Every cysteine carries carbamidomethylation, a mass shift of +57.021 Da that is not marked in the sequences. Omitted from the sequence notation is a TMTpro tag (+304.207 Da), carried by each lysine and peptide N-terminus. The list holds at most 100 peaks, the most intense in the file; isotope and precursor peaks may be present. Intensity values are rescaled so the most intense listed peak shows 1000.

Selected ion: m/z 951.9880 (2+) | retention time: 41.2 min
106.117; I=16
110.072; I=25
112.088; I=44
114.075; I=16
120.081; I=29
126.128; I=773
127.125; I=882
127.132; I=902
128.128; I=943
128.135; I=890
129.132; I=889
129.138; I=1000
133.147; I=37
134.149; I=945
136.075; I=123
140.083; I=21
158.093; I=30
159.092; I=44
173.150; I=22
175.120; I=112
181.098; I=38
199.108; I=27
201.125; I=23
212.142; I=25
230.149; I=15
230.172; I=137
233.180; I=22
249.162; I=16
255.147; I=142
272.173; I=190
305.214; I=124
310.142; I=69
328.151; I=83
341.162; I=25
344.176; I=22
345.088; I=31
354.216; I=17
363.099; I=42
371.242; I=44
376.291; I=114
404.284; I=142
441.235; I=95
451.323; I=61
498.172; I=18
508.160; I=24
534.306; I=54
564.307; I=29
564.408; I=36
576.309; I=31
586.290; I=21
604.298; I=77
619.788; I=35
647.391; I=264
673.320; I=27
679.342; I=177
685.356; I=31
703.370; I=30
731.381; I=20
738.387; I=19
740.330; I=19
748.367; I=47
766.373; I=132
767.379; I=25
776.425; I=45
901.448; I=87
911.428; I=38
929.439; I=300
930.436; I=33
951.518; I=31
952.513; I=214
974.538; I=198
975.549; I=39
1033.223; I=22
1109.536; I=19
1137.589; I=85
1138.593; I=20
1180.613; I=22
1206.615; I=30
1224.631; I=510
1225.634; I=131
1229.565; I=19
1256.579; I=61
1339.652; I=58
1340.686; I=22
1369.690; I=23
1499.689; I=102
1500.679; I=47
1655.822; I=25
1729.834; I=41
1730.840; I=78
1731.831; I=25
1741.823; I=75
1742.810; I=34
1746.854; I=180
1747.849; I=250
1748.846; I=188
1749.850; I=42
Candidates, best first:
#1 VCDSYPTELYVPR, secure, 99%
Mods: only the fixed ones
Elemental formula: C79[13C]7H132N18[15N]2O26S
Monoisotopic mass: 1901.9518 Da
Share of listed intensity explained: 84%
Cleavages seen: 11 of 12
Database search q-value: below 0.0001
From protein: Phosphatidylinositol-3-phosphate phosphatase MTMR7 (Mtmr7, Q9Z2C9)
Residues: 157-169
Precursor neutral mass: 1901.961 Da
Assigned peaks:
129.138: tag reporter
134.149: tag reporter
128.128: tag reporter
127.132: tag reporter
128.135: tag reporter
129.132: tag reporter
127.125: tag reporter
126.128: tag reporter
1224.631: y10+
929.439: b5+
647.391: y5+
974.538: y8+
272.173: y2+
679.342: b3+
255.147: y2-NH3+
404.284: b1+
766.373: b4+
1225.634: y10+ isotope
305.214: whole tag
136.075: Y immonium
376.291: a1+
175.120: y1+
1499.689: y12+
441.235: int(PTEL)
901.448: a5+
1137.589: y9+
328.151: int(PTE)
604.298: y10-NH3++
310.142: int(PTE-H2O)
1256.579: b8+
1339.652: y11+
534.306: y4+
748.367: b4-H2O+
1500.679: y12+ isotope
776.425: y6+
371.242: y3+
112.088: R-NH3 immonium
363.099: int(CDS)
975.549: y8+ isotope
911.428: b5-H2O+
181.098: int(PT-H2O)
133.147: tag reporter
930.436: b5+ isotope
345.088: int(CDS-H2O)
158.093: y1-NH3+
703.370: int(PTELYV)
1206.615: y10-H2O+
199.108: int(PT)
767.379: b4+ isotope
1138.593: y9+ isotope
1109.536: b7-H2O+
354.216: y3-NH3+

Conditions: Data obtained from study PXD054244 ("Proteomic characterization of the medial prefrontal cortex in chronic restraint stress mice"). The sample was obtained from Mus musculus. Sample conditions: material: medial prefrontal cortex. The protease used was trypsin. Source instrument: Orbitrap Fusion Lumos.